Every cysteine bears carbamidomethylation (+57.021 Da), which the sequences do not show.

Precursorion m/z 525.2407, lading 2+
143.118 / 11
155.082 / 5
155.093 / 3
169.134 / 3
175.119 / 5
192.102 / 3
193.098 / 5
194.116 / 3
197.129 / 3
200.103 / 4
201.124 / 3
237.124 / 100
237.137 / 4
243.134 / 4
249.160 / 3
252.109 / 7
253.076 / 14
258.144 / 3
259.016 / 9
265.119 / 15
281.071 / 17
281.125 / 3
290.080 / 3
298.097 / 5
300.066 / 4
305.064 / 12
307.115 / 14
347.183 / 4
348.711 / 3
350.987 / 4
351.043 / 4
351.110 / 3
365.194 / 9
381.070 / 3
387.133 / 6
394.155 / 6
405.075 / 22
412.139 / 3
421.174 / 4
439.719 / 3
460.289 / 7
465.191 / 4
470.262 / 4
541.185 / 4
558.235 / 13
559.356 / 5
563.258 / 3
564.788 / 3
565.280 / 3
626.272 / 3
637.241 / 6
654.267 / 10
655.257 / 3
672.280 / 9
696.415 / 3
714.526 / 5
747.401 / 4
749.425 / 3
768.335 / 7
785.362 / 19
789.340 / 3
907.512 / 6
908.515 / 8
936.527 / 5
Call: TYLNHCEL
Estimated probability: 99%
Other possibilities: none
PTMs: only the fixed ones
Monoisotopic mass: 1048.4648 Da
Error: +2.0 ppm
Cleavages seen: 5 of 7
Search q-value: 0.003
Source protein: Follistatin-related protein 1 (Fstl1, Q62356)
Measured neutral mass: 1048.467 Da
Cleavage: one end was not made by the enzyme
Peaks accounted for:
* 237.124 = a2
* 243.134 = y2-H2O
* 265.119 = b2
* 365.194 = internal LNH
* 412.139 = internal NHC
* 421.174 = y3
* 541.185 = internal NHCE
* 558.235 = y4
* 654.267 = y5-H2O
* 655.257 = y5-NH3
* 672.280 = y5
* 768.335 = y6-NH3
* 785.362 = y6
* 789.340 = b6

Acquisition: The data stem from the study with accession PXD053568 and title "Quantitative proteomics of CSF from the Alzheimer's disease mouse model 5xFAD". Organism(s): Mus musculus. Experimental condition: material: cerebrospinal fluid. Cleaved with trypsin. How were the spectra acquired? On Q Exactive HF, using HCD.